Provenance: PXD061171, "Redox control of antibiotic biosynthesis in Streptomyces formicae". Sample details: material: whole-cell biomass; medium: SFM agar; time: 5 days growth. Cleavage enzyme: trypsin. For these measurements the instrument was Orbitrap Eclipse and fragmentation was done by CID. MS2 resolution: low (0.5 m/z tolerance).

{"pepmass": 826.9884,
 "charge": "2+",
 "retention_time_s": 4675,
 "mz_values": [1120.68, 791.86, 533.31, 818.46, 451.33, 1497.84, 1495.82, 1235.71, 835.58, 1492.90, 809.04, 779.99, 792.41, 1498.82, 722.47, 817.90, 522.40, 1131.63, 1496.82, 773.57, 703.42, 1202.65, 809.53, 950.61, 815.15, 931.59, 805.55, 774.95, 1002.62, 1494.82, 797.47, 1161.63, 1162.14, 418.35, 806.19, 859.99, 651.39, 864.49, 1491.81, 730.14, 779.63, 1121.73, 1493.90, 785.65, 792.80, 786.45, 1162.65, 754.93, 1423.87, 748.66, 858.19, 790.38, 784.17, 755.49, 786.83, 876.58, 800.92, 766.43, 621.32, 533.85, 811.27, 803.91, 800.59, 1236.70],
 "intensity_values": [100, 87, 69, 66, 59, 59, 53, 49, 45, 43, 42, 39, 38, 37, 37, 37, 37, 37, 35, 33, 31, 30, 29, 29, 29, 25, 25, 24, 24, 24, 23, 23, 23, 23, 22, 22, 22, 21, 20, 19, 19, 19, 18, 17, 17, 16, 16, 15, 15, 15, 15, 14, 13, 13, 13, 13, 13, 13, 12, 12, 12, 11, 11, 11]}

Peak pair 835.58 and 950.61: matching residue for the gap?
The step is 115.03; aspartate (D) has residue mass 115.03 and matches it.

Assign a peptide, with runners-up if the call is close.
[TMTpro]-IDGIDLAEAK[TMTpro]
Reliability: very strong

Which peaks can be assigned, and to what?
418.35 [b1], 451.33 [y1], 522.40 [y2], 533.31 [b2], 651.39 [y3], 703.42 [b4], 722.47 [y4], 817.90 [precursor-H2O²⁺], 835.58 [y5], 931.59 [b6], 950.61 [y6], 1002.62 [b7], 1120.68 [y8], 1121.73 [y8 isotope], 1131.63 [b8], 1202.65 [b9], 1235.71 [y9], 1236.70 [y9 isotope]

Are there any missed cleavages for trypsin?
It has none.

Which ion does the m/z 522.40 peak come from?
That peak, m/z 522.40, is y2: the last 2 residues (AK), charge 1+.

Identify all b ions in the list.
b1, b2, b4, b6, b7, b8 and b9.